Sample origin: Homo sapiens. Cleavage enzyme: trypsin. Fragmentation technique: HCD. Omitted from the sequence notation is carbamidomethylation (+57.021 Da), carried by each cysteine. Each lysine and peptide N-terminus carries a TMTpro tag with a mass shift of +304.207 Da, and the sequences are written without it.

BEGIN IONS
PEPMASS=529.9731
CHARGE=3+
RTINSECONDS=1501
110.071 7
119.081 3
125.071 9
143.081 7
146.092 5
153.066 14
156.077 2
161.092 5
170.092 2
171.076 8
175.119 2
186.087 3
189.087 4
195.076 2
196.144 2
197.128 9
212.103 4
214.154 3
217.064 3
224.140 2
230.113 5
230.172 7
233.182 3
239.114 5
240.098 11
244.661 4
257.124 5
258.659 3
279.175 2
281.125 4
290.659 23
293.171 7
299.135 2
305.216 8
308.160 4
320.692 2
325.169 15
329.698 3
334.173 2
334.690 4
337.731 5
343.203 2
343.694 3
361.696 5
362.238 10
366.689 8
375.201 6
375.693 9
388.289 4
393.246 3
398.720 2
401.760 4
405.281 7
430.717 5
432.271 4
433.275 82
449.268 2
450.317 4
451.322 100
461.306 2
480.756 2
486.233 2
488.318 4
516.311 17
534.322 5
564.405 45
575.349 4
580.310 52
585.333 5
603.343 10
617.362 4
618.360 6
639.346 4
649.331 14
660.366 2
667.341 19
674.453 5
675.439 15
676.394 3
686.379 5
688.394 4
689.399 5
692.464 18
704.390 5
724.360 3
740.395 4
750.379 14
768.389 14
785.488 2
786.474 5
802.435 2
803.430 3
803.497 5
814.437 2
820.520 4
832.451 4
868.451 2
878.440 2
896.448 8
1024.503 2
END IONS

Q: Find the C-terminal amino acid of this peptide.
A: K, lysine.

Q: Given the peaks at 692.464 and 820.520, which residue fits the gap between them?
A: gap=128.056; residue=glutamine (Q); residue mass=128.059

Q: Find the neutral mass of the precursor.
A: 1586.897 Da, found by subtracting 1.00728 from the m/z and multiplying the difference by 3.

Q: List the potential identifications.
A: GAM[+15.9949]STQQIK (very strong, 99%)

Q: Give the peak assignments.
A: 161.092 (int(ST-CO)), 171.076 (int(ST-H2O)), 189.087 (int(ST)), 212.103 (int(TQ-H2O)), 230.113 (int(TQ)), 257.124 (int(QQ)), 305.216 (intact tag), 362.238 (b1), 405.281 (a2), 433.275 (b2), 451.322 (y1), 516.311 (b3-CH4SO), 564.405 (y2), 580.310 (b3), 603.343 (b4-CH4SO), 639.346 (a4), 649.331 (b4-H2O), 667.341 (b4), 674.453 (y3-H2O), 675.439 (y3-NH3), 692.464 (y3), 704.390 (b5-CH4SO), 740.395 (a5), 750.379 (b5-H2O), 768.389 (b5), 803.497 (y4-NH3), 820.520 (y4), 832.451 (b6-CH4SO), 868.451 (a6), 878.440 (b6-H2O), 896.448 (b6), 1024.503 (b7)

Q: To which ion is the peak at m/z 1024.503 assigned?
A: At m/z 1024.503 the ion is b7, which denotes the first 7 residues (GAMSTQQ), charge 1+.